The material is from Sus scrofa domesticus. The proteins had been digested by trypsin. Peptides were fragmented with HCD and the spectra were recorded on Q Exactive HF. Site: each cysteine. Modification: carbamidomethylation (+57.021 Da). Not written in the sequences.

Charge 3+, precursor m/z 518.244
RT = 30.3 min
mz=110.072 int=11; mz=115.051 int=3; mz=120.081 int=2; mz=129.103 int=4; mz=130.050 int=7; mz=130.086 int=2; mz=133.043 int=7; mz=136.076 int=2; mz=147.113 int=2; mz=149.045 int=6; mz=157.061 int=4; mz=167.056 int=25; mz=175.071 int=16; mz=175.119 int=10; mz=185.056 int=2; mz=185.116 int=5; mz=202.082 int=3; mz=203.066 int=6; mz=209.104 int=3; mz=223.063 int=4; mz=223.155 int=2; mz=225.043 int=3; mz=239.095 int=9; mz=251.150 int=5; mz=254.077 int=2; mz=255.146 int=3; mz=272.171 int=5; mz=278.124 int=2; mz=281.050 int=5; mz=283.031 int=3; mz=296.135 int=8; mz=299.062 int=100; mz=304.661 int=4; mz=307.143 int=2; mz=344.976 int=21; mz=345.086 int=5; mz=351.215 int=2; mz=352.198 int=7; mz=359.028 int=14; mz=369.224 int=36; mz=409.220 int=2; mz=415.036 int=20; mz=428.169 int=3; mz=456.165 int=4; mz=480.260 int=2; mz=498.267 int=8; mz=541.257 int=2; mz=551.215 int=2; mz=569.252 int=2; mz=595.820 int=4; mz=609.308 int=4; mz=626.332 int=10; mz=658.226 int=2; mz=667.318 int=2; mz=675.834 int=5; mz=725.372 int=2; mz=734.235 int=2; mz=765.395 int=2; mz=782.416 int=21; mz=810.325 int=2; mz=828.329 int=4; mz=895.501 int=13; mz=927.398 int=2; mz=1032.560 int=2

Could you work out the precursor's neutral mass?
M = (m/z − 1.00728) × 3 = 1551.710 Da.

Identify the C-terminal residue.
That is arginine (R).

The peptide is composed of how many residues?
Peptide length = 14 residues.

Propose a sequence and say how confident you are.
- DSCSAHLGVQEPPR (99%)

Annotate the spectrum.
175.119  y1 +R
272.171  y2 +P
369.224  y3 +P
185.116  y3 2+
498.267  y4 +E
626.332  y5 +Q
782.416  y7 +GV
895.501  y8 +L
1032.560  y9 +H
595.820  y11 2+ +SA
675.834  y12 2+ +C
203.066  b2 +DS
658.226  b6
828.329  b8 +LG
927.398  b9 +V
255.146  y2-NH3
351.215  y3-H2O
352.198  y3-NH3
480.260  y4-H2O
304.661  y5-H2O 2+
765.395  y7-NH3
667.318  y12-NH3 2+
185.056  b2-H2O
345.086  b3-H2O
810.325  b8-H2O
175.071  a2
209.104  AH internal
223.155  HL-CO internal
251.150  HL internal
278.124  SAH-H2O internal
296.135  SAH internal
409.220  SAHL internal
456.165  CSAH internal
110.072  H immonium
133.043  C(cam) immonium